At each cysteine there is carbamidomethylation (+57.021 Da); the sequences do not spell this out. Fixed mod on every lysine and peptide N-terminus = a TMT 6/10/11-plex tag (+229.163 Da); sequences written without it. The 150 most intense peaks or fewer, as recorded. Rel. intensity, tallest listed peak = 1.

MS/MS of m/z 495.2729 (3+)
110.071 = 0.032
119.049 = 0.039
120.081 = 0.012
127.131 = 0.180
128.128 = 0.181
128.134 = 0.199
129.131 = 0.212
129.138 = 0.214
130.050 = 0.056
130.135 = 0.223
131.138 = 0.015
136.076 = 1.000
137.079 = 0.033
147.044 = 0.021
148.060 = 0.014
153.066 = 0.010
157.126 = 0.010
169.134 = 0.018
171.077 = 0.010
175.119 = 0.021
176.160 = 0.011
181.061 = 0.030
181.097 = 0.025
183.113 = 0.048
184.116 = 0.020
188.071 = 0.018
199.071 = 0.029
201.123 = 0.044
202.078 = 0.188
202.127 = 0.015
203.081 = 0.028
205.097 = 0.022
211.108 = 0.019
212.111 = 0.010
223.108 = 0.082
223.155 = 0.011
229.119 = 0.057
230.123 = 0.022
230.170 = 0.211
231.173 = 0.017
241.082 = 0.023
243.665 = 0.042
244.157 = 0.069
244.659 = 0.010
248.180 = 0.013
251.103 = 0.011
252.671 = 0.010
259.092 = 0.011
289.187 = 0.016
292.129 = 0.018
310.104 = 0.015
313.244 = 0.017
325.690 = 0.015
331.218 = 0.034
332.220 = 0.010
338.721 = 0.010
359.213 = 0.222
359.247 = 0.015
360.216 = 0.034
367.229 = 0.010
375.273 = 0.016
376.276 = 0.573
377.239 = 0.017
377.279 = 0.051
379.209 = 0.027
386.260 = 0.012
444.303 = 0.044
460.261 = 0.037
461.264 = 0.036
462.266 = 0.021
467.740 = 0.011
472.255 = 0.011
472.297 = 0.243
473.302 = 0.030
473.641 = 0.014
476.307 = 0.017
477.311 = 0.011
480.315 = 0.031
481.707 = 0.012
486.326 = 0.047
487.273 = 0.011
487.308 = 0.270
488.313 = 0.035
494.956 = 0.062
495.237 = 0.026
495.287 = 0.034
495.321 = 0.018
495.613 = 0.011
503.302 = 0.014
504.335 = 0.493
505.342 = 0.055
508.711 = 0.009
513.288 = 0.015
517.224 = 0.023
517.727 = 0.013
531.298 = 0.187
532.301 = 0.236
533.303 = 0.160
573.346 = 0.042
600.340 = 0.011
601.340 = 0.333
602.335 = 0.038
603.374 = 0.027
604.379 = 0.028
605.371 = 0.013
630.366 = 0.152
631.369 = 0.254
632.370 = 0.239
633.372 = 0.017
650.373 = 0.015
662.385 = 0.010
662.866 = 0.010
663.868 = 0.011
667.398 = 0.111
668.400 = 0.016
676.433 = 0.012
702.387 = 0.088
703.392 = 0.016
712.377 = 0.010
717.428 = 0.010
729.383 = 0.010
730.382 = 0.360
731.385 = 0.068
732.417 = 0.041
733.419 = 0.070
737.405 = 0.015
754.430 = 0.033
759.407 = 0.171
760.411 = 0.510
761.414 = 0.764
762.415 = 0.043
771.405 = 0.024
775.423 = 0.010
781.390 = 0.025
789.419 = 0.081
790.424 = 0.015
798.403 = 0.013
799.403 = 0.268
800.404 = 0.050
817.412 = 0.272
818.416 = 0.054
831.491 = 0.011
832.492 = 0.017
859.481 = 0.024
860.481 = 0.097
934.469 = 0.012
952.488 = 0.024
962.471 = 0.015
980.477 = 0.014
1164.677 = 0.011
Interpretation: EIEESYQK
P(correct): 99%
Modifications: only the fixed ones
Formula: C60[13C]8H108N12[15N]2O22
Calculated monoisotopic mass: 1482.7972 Da
Matched intensity: 59%
Precursor neutral mass: 1482.797 Da
Order taken from the database: none
Peak annotations: 127.131 (reporter); 128.128 (reporter); 128.134 (reporter); 129.131 (reporter); 129.138 (reporter); 130.135 (reporter); 131.138 (reporter); 136.076 (Imm-Y); 137.079 (Imm-Y M+1); 223.108 (SY-CO internal); 230.170 (tag ion); 231.173 (tag ion M+1); 241.082 (EE-H2O internal); 244.157 (y2-NH3++); 244.659 (y2-NH3++ M+1); 251.103 (SY internal); 252.671 (y2++); 259.092 (EE internal); 292.129 (YQ internal); 325.690 (y3-NH3++); 331.218 (a1); 332.220 (a1 M+1); 359.213 (b1); 359.247 (y1-NH3); 360.216 (b1 M+1); 376.276 (y1); 377.279 (y1 M+1); 444.303 (a2); 472.297 (b2); 473.302 (b2 M+1); 486.326 (y2-H2O); 487.308 (y2-NH3); 488.313 (y2-NH3 M+1); 504.335 (y2); 505.342 (y2 M+1); 573.346 (a3); 601.340 (b3); 650.373 (y3-NH3); 667.398 (y3); 668.400 (y3 M+1); 702.387 (a4); 703.392 (a4 M+1); 712.377 (b4-H2O); 730.382 (b4); 731.385 (b4 M+1); 737.405 (y4-NH3); 754.430 (y4); 789.419 (a5); 790.424 (a5 M+1); 799.403 (b5-H2O); 800.404 (b5-H2O M+1); 817.412 (b5); 818.416 (b5 M+1); 952.488 (a6); 962.471 (b6-H2O); 980.477 (b6)

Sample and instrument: Sample from Chryseobacterium sp. P567. Sample conditions: strain: WX1; material: cells; time: 24 h; medium: doxycycline degradation medium. Proteolysis: trypsin. Recorded with HCD fragmentation (instrument: Orbitrap Exploris 480).